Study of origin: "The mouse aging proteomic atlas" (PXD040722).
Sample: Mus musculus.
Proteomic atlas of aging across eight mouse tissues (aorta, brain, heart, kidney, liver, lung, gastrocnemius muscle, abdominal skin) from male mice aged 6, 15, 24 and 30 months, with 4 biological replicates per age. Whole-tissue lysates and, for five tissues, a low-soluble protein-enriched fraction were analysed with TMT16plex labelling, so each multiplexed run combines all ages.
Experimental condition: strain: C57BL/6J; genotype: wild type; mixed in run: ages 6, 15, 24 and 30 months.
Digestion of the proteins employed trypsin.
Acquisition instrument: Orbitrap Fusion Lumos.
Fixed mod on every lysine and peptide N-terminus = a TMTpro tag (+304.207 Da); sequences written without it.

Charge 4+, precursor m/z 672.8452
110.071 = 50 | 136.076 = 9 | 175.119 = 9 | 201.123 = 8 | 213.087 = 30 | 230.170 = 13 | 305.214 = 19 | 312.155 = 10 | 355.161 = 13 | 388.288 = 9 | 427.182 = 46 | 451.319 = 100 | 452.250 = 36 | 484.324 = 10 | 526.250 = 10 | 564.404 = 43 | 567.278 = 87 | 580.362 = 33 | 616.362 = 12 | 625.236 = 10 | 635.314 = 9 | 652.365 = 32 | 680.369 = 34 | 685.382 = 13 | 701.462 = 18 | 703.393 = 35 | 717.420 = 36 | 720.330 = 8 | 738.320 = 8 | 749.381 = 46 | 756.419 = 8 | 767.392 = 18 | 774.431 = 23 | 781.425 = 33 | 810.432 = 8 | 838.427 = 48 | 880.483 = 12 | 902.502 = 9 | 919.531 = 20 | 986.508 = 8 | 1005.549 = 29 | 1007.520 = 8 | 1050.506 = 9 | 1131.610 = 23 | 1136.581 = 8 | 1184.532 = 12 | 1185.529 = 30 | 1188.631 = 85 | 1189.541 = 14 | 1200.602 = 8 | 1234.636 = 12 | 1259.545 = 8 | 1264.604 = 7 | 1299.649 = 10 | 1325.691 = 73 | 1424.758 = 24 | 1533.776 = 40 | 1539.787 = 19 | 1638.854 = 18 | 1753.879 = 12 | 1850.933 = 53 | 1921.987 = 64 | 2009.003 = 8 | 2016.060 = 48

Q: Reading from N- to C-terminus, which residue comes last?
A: K, that is, lysine.

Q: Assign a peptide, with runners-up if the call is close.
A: M[Oxidation]DISAPDVDVHGPDW[Dioxidation]HLK (fairly high)

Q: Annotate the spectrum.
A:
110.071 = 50 [immonium H] | 136.076 = 9 [none] | 175.119 = 9 [none] | 201.123 = 8 [internal-IS] | 213.087 = 30 [internal-PD] | 230.170 = 13 [none] | 305.214 = 19 [intact tag] | 312.155 = 10 [internal-PDV] | 355.161 = 13 [none] | 388.288 = 9 [none] | 427.182 = 46 [internal-PDVD] | 451.319 = 100 [y1] | 452.250 = 36 [b1] | 484.324 = 10 [none] | 526.250 = 10 [internal-PDVDV] | 564.404 = 43 [y2] | 567.278 = 87 [b2] | 580.362 = 33 [none] | 616.362 = 12 [b3-CH4SO] | 625.236 = 10 [none] | 635.314 = 9 [none] | 652.365 = 32 [a3] | 680.369 = 34 [none] | 685.382 = 13 [none] | 701.462 = 18 [y3] | 703.393 = 35 [b4-CH4SO] | 717.420 = 36 [none] | 720.330 = 8 [none] | 738.320 = 8 [none] | 749.381 = 46 [b4-H2O] | 756.419 = 8 [none] | 767.392 = 18 [b4] | 774.431 = 23 [b5-CH4SO] | 781.425 = 33 [none] | 810.432 = 8 [a5] | 838.427 = 48 [b5] | 880.483 = 12 [none] | 902.502 = 9 [y4-NH3] | 919.531 = 20 [y4] | 986.508 = 8 [b7-CH4SO] | 1005.549 = 29 [none] | 1007.520 = 8 [none] | 1050.506 = 9 [b7] | 1131.610 = 23 [y6] | 1136.581 = 8 [none] | 1184.532 = 12 [none] | 1185.529 = 30 [none] | 1188.631 = 85 [y7] | 1189.541 = 14 [none] | 1200.602 = 8 [b9-CH4SO] | 1234.636 = 12 [none] | 1259.545 = 8 [none] | 1264.604 = 7 [b9] | 1299.649 = 10 [none] | 1325.691 = 73 [y8] | 1424.758 = 24 [y9] | 1533.776 = 40 [none] | 1539.787 = 19 [y10] | 1638.854 = 18 [y11] | 1753.879 = 12 [y12] | 1850.933 = 53 [y13] | 1921.987 = 64 [y14] | 2009.003 = 8 [y15] | 2016.060 = 48 [none]

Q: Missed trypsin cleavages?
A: None present.

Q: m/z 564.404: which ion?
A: Peak at m/z 564.404, assigned y2: the last 2 residues (LK), charge 1+.

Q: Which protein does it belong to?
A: AHNAK nucleoprotein (Ahnak, E9Q616), residues 3948 to 3965.